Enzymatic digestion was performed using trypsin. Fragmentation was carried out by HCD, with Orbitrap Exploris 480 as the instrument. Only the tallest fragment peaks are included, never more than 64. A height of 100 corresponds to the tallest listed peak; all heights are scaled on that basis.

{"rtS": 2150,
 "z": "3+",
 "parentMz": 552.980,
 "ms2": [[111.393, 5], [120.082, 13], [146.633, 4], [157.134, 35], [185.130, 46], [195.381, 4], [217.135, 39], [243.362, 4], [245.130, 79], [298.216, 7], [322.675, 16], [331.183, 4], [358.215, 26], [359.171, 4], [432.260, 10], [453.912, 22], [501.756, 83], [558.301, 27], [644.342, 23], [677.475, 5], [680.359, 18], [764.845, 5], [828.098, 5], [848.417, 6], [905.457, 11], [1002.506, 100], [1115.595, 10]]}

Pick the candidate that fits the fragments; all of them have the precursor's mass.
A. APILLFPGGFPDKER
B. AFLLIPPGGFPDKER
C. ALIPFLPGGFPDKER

C - ALIPFLPGGFPDKER.

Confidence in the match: 99%
Identified fragments: 1002.51 [y9], 501.76 [y9++], 245.13 [int PF], 185.13 [b2], 217.14 [int PF-CO], 157.13 [a2], 558.30 [y10++], 358.22 [int IPF], 644.34 [y5], 453.91 [y12+++], 680.36 [y12++], 322.68 [y5++], 120.08 [F immonium], 905.46 [y8], 1115.60 [y10], 432.26 [y3], 298.22 [b3]